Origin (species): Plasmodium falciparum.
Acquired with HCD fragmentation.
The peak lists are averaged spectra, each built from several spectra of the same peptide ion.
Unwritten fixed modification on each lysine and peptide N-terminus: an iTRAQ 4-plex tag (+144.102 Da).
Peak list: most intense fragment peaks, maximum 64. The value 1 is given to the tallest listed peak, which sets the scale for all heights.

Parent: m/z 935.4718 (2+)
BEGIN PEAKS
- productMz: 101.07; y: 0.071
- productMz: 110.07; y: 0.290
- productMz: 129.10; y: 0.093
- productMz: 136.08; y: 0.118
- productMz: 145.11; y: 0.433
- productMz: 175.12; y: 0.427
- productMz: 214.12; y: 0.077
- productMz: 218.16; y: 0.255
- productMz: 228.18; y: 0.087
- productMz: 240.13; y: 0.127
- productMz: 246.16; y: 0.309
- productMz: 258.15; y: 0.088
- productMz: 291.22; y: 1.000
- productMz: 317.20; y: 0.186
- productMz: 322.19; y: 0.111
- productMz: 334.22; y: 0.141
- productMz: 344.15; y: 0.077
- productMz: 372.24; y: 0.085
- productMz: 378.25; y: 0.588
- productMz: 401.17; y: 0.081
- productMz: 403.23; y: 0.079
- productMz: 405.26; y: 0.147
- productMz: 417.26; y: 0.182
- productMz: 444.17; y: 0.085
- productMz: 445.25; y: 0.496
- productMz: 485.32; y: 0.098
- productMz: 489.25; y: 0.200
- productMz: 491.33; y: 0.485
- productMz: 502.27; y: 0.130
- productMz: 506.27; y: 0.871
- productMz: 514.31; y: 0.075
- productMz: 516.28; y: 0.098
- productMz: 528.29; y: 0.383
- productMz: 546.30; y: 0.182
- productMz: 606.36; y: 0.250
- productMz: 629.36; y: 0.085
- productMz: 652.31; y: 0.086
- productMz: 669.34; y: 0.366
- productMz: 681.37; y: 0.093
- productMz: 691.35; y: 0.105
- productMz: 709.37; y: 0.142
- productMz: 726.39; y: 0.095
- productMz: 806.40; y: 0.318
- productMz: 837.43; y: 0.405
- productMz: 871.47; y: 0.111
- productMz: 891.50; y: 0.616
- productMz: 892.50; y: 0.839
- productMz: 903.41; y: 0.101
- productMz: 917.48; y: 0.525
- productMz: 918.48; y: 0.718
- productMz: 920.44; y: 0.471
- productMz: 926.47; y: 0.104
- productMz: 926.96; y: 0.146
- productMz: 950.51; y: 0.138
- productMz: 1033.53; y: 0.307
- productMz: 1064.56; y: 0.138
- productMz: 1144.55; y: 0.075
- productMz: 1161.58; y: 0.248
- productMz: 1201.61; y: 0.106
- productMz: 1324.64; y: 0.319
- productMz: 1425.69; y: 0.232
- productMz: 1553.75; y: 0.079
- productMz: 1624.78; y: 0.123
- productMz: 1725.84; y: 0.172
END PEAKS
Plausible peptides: {"TAQTYQINHYPSFR": "almost certain"}
Modifications: only the fixed ones
Molecular formula: C82[13C]3H124N23[15N]O24
Theoretical neutral mass: 1868.9291 Da
Explained intensity: 55%
Bonds covered: 12 of 13
Residues the ladder does not order: P11-S12
Fragment annotation: imm(Q) (101.07), imm(H) (110.07), imm(Y) (136.08), tag ion (145.11), y1 (175.12), a1 (218.16), b1 (246.16), b2 (317.20), y2 (322.19), a3 (417.26), b3 (445.25), y4-NH3 (489.25), y4 (506.27), b4-H2O (528.29), b4 (546.30), y5-NH3 (652.31), y5 (669.34), a5 (681.37), b5-H2O (691.35), b5 (709.37), y6 (806.40), b6 (837.43), y7-NH3 (903.41), y7 (920.44), prec-H2O++ (926.47), prec-NH3++ (926.96), b7 (950.51), y8 (1033.53), b8 (1064.56), y9-NH3 (1144.55), y9 (1161.58), b9 (1201.61), y10 (1324.64), y11 (1425.69), y12 (1553.75), y13 (1624.78)